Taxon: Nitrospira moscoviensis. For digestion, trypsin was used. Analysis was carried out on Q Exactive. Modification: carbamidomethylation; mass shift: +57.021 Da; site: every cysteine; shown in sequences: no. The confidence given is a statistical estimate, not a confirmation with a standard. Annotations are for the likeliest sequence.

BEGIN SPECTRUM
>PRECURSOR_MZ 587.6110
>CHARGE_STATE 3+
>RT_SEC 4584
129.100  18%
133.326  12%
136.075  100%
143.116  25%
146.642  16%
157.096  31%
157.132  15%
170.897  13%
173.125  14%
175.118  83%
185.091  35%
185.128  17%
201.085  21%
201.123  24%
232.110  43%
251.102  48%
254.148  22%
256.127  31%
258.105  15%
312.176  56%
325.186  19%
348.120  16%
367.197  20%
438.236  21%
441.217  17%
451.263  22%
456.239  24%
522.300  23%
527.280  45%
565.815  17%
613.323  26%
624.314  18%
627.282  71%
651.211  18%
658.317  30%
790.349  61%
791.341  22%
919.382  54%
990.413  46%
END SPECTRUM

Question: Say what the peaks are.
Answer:
Imm-Y 136.075
y1 175.118
y5 627.282
y6 790.349
y2 312.176
y7 919.382
y8 990.413
b6 527.280
b2 185.091
a2 157.096
b7 658.317
int SL 201.123
b5 456.239
b5-H2O 438.236
int AE 201.085
b4-H2O 367.197
int LA 185.128
y3 441.217
int LA-CO 157.132
int SL-CO 173.125

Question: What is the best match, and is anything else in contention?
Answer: PSSLAAMLAEYGEEHR
Conf.: 0.99

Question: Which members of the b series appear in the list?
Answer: b2, b5, b6 and b7.

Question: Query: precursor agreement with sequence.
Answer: The deviation from the calculated m/z of 587.6139 is -5.0 ppm.

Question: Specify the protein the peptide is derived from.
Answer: Phosphopentomutase (NITMOv2_2483, A0A0K2GD63), residues 127 to 142.